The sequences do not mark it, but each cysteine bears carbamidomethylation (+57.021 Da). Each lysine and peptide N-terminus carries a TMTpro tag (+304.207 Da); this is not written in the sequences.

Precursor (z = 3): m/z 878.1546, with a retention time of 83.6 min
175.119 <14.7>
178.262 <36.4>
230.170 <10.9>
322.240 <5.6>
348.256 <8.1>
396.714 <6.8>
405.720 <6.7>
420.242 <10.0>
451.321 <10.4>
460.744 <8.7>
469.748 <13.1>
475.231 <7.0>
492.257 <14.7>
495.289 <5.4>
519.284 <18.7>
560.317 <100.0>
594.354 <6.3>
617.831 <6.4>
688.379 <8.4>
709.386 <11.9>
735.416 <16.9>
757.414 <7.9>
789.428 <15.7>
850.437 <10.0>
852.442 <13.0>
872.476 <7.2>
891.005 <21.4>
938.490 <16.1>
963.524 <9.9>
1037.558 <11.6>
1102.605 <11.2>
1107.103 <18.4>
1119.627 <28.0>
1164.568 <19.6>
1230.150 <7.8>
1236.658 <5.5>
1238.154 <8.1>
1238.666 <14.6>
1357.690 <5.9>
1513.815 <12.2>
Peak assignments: 175.119 y1 +R, 735.416 y7, 850.437 y8 +D, 1119.627 y10 +LR, 560.317 y10++, 617.831 y11++ +D, 891.005 y13++ +KN, 1107.103 y17++, 420.242 b1 +D, 852.442 b5, 1513.815 b8 +KND, 757.414 b8++, 1102.605 y10-NH3, 872.476 precursor-NH3+++
Putative IDs:
1. DGFIDKNDLRDTFAALGR | fairly high, 90%
Elemental formula: C104[13C]14H188N28[15N]4O35
Backbone bonds with an ion: 7 of 17
Source protein: Myosin regulatory light chain 2, ventricular/cardiac muscle isoform (Myl2, P51667)
Residues: 41-58
Taxon: Mus musculus
Neutral mass: 2631.442 Da

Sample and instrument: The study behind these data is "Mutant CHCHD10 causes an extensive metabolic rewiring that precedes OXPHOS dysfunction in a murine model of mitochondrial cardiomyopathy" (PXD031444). Species: Mus musculus. Conditions of this sample: material: heart. Protein digestion was performed with trypsin. The spectra come from Orbitrap Fusion Lumos, and fragmentation was by HCD.